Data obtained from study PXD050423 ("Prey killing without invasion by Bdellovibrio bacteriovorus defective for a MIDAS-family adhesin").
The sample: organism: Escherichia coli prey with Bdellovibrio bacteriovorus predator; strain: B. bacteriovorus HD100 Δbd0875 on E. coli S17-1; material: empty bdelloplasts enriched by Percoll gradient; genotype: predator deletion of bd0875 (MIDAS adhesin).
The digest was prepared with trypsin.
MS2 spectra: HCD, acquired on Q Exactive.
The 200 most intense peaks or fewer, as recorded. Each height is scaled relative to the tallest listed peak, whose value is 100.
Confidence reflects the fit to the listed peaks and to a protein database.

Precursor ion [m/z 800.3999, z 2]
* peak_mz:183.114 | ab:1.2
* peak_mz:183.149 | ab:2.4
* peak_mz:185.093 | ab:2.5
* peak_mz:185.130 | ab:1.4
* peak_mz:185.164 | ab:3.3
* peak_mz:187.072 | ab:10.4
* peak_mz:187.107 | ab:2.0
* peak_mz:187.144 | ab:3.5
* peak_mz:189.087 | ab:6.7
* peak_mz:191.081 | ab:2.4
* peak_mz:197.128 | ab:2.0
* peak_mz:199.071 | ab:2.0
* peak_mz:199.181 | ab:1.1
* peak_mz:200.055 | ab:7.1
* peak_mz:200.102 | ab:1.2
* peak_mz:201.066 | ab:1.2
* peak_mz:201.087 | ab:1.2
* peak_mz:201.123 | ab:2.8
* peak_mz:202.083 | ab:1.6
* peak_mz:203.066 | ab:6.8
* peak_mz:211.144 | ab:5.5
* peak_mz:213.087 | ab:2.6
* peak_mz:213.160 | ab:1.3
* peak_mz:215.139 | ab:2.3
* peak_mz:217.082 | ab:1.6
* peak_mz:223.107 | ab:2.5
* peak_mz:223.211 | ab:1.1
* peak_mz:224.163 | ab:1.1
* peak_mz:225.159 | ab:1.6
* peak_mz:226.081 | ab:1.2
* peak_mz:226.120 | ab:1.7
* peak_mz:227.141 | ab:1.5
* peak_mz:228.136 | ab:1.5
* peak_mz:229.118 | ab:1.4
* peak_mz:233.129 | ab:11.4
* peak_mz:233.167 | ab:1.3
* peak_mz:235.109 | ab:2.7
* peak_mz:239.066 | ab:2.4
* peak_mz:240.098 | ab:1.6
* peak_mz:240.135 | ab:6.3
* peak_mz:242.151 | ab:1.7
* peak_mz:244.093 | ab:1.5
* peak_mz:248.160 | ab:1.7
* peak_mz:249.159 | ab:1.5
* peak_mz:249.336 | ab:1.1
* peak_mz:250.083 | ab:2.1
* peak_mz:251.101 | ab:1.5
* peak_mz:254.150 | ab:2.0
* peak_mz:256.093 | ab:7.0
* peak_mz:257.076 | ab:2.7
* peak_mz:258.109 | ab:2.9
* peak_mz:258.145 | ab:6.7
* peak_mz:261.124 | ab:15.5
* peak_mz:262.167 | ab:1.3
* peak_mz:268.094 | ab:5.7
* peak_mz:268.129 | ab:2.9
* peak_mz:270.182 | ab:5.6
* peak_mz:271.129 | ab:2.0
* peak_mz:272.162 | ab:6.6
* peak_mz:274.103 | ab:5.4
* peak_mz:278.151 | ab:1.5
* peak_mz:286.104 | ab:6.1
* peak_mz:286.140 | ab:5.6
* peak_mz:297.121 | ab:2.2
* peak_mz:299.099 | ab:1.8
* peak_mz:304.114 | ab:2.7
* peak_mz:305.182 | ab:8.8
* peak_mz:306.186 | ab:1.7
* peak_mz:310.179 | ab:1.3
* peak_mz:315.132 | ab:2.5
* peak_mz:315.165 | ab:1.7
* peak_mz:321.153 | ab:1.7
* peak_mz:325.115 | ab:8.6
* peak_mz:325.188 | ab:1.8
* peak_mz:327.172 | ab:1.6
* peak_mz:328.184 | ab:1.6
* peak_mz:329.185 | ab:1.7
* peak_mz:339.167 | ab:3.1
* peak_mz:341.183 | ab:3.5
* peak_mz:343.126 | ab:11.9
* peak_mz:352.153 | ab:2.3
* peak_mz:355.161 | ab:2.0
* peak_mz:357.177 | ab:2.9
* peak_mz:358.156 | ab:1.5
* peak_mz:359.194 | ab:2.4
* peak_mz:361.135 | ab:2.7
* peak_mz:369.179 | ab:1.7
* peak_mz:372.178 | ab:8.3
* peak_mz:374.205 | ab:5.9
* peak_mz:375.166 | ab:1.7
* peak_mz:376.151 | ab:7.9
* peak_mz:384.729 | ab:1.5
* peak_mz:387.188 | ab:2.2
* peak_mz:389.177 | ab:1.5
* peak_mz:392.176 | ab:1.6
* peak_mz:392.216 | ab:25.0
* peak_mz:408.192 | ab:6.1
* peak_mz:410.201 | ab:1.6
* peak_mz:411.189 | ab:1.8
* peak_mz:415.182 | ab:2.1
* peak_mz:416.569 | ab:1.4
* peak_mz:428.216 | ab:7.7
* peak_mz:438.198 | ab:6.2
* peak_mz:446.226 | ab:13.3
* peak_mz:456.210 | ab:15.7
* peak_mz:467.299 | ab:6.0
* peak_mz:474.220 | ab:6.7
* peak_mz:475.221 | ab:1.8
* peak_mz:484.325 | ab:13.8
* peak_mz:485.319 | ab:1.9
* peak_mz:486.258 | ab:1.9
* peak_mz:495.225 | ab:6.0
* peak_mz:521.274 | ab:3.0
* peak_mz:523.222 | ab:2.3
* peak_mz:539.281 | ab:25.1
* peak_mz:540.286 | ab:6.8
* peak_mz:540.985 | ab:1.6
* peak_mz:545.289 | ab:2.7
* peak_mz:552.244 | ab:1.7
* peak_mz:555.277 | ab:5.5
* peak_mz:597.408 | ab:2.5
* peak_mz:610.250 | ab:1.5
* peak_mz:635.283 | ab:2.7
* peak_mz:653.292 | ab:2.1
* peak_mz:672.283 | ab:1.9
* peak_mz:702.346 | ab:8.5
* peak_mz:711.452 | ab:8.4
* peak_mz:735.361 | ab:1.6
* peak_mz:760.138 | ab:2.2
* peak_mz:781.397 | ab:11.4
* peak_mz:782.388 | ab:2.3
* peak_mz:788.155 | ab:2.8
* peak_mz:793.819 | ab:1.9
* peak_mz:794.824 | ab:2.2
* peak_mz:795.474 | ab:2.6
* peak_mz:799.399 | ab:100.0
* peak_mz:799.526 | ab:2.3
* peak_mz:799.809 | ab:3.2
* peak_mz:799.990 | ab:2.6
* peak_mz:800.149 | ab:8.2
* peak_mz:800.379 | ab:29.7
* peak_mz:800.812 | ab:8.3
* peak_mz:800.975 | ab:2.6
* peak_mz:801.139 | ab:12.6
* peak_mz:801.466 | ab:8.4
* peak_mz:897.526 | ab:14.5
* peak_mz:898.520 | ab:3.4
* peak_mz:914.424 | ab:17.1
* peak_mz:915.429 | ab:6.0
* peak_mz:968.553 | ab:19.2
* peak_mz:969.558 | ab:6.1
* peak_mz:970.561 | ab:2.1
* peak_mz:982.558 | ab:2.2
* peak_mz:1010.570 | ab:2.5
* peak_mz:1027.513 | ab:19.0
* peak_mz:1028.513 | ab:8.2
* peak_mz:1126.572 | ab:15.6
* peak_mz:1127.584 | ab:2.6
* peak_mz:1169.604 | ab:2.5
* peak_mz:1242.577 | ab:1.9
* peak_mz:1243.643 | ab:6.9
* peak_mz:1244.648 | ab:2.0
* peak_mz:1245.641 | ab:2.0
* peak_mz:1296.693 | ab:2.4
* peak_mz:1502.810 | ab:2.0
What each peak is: 248.160 y2+, 305.182 y3+, 392.216 y4+, 539.281 y5+, 702.346 y6+, 914.424 y8+, 1027.513 y9+, 1126.572 y10+, 1296.693 y12+, 203.066 b2+, 304.114 b3+, 361.135 b4+, 474.220 b5+, 374.205 y4-H2O+, 521.274 y5-H2O+, 286.104 b3-H2O+, 343.126 b4-H2O+, 456.210 b5-H2O+, 555.277 b6-H2O+, 446.226 a5+, 254.150 TGL-H2O internal, 256.093 N[+0.9840]TG-H2O internal, 270.182 GLV internal, 272.162 TGL internal, 274.103 N[+0.9840]TG internal, 328.184 VLD internal, 376.151 DPY internal, 387.188 N[+0.9840]TGL internal, 408.192 PYF internal, 495.225 PYFS internal, 523.222 DPYF internal, 552.244 PYFSG internal, 653.292 PYFSGT internal, 306.186 y3+ isotope, 475.221 b5+ isotope, 540.286 y5+ isotope, 915.429 y8+ isotope, 1028.513 y9+ isotope, 1127.584 y10+ isotope
Best candidate: SN[+0.9840]TGLVLDPYFSGTK
Confidence in the match: toss-up
Other possibilities: SN[+0.9840]TGLVIDPYFSGTK, toss-up
The I/L forms fit the peaks equally well.
Precursor neutral mass: 1598.785 Da